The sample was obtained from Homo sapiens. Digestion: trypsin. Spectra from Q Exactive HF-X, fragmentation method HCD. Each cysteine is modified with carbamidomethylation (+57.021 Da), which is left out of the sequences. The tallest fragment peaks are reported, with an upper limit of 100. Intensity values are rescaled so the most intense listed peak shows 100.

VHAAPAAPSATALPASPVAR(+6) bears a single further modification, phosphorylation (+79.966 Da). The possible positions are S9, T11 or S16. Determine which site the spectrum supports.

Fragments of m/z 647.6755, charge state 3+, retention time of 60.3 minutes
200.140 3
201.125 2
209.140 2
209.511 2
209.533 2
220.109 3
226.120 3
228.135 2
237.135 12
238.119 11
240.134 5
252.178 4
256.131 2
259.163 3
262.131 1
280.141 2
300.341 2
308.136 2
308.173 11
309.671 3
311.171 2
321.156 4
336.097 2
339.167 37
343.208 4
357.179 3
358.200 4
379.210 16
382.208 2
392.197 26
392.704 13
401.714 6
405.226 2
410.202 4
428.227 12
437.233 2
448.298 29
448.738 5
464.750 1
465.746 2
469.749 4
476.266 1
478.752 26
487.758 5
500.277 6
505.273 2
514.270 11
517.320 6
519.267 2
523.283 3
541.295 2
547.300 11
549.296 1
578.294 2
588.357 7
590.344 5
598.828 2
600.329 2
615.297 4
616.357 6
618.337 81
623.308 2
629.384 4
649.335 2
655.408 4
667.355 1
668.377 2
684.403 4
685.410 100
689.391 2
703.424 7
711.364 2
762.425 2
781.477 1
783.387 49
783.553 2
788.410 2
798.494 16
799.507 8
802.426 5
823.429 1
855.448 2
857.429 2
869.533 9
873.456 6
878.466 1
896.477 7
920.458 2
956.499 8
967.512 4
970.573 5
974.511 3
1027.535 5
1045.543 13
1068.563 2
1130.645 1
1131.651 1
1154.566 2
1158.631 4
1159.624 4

The location is S16: VHAAPAAPSATALPAS(ph)PVAR(+6). ion(s): y7(2+) at 392.197, y7 at 783.387 and b12 at 1045.543 | fits: S16 | does not fit: T11. For y7(2+) at 392.197, y7 at 783.387 and b12 at 1045.543, S16 gives a match and placement on S9 gives none.

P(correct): 99%
Marked peaks: 685.410 [y7-H3PO4]; 618.337 [b7]; 783.387 [y7]; 448.298 [y4]; 392.197 [y7(2+)]; 478.752 [b11-H2O(2+)]; 379.210 [b4]; 798.494 [y8-H3PO4]; 392.704 [b9-H2O(2+)]; 1045.543 [b12]; 237.135 [b2]; 428.227 [b10-H2O(2+)]; 547.300 [b6]; 238.119 [internal APS-H2O]; 514.270 [b12-H2O(2+)]; 308.173 [b3]; 869.533 [y9-H3PO4]; 956.499 [b11-H2O]; 896.477 [y8]; 588.357 [y6-H3PO4]; 517.320 [y5-H3PO4]; 401.714 [b9(2+)]; 873.456 [b10]; 1027.535 [b12-H2O]; 590.344 [a7]; 802.426 [b9]; 487.758 [b11(2+)]; 970.573 [y10-H3PO4]; 448.738 [y8(2+)]; 240.134 [internal AAP]; 358.200 [b8(2+)]; 967.512 [y9]; 1159.624 [b13 isotope]; 1158.631 [b13]; 252.178 [y2]; 684.403 [y15-H3PO4(2+)]; 343.208 [y7-H3PO4(2+)]; 615.297 [y5]; 974.511 [b11]; 357.179 [internal PSAT]; 259.163 [y5-H3PO4(2+)]; 523.283 [b12(2+)]; 309.671 [b7(2+)]; 437.233 [b10(2+)]; 336.097 [internal PAS(ph)]; 280.141 [internal HAA]; 311.171 [internal AAPA]; 1068.563 [y10]; 256.131 [internal APS]; 855.448 [b10-H2O]; 209.140 [a2]; 600.329 [b7-H2O]; 476.266 [b5]; 878.466 [y8-H2O]